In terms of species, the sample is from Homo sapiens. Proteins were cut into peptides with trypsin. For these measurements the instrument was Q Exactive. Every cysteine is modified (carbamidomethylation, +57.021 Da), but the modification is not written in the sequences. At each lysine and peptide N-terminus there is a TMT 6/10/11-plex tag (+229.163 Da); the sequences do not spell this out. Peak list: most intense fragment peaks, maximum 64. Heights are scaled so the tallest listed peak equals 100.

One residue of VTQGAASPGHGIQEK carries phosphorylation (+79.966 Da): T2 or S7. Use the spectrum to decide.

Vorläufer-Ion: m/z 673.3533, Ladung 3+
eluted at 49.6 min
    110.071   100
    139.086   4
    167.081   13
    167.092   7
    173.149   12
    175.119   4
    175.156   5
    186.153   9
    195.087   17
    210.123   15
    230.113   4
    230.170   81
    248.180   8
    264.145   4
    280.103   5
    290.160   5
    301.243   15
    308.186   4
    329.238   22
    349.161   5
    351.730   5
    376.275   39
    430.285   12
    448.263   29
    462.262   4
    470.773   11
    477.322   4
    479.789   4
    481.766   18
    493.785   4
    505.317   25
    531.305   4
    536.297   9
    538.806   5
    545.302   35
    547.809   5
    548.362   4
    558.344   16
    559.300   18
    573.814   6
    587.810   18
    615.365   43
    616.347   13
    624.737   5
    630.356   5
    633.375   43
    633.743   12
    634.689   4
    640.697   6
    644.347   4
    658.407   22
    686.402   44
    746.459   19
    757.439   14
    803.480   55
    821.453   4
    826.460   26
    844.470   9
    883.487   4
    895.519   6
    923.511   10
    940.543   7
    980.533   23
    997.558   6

There is a fit between b3 at 558.344, b5 at 686.402 and b6 at 757.439 and S7, and none between b3 at 558.344, b5 at 686.402 and b6 at 757.439 and T2. It is on S7, making the peptide VTQGAAS(ph)PGHGIQEK.

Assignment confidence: 99%
Annotated peaks: 110.071 = immonium H, 167.092 = internal GH-CO, 195.087 = internal GH, 230.113 = internal TQ, 230.170 = intact tag, 301.243 = a1, 308.186 = y3-H2O^2, 329.238 = b1, 349.161 = internal PGHG, 376.275 = y1, 430.285 = b2, 462.262 = y6-NH3^2, 470.773 = y6^2, 505.317 = y2, 538.806 = y8-H2O^2, 547.809 = y8^2, 558.344 = b3, 559.300 = b10-H3PO4^2, 587.810 = b11-H3PO4^2, 615.365 = b4, 616.347 = y3-NH3, 633.375 = y3, 640.697 = parent-H3PO4^3, 644.347 = b12-H3PO4^2, 658.407 = a5, 686.402 = b5, 746.459 = y4, 757.439 = b6, 803.480 = y5, 826.460 = b7-H3PO4, 923.511 = b8-H3PO4, 940.543 = y6, 980.533 = b9-H3PO4, 997.558 = y7